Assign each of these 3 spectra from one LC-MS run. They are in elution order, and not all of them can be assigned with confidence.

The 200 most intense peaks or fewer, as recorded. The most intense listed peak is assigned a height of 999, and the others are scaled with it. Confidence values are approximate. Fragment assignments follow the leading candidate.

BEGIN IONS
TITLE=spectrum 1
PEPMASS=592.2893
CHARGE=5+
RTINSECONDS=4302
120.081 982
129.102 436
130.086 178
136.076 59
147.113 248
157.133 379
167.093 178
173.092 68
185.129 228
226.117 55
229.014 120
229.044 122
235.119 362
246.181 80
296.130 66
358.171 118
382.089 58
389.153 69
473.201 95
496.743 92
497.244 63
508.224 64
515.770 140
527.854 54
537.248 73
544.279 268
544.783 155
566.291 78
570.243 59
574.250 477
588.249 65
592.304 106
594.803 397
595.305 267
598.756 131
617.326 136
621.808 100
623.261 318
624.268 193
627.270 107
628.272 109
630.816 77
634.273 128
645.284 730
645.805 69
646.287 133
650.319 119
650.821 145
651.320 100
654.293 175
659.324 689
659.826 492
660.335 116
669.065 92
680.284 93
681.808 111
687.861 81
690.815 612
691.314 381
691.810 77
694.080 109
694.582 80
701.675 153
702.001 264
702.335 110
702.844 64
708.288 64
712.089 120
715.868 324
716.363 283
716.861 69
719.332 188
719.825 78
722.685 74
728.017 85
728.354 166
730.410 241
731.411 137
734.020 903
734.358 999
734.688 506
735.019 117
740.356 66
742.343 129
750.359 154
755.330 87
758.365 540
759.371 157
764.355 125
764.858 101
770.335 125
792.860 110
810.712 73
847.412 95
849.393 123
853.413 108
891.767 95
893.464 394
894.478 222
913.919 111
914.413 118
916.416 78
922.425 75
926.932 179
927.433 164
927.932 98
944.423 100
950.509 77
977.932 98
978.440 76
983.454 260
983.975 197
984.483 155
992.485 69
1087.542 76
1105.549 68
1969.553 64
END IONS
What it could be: no peptide assigned

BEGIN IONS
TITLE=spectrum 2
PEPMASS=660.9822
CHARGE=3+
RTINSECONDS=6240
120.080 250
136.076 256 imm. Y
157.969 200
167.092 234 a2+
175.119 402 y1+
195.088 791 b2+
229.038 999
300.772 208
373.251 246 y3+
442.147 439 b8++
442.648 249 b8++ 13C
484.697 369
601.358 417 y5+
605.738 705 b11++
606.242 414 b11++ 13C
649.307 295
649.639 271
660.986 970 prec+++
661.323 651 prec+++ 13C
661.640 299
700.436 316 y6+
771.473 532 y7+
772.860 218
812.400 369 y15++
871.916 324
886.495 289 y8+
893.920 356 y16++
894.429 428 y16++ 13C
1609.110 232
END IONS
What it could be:
* GHYTEGAELVDAVLDVVR with a calcium ion in place of two protons (+37.947 Da); the site is not settled (prob. 0.90)

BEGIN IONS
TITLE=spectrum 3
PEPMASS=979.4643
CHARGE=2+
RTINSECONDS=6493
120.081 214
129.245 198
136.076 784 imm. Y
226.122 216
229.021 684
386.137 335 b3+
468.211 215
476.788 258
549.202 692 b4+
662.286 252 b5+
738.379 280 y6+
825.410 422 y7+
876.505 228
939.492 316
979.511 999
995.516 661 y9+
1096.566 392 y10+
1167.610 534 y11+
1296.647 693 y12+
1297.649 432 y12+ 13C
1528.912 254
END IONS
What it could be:
* C(+39.99)IEYIEATGLSTEGIYR (prob. 0.70)

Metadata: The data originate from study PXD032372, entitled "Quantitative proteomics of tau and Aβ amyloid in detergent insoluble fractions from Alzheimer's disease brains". The sample was sourced from Homo sapiens. Digestion of the proteins employed trypsin. Note that the data were acquired on Orbitrap Eclipse with HCD fragmentation.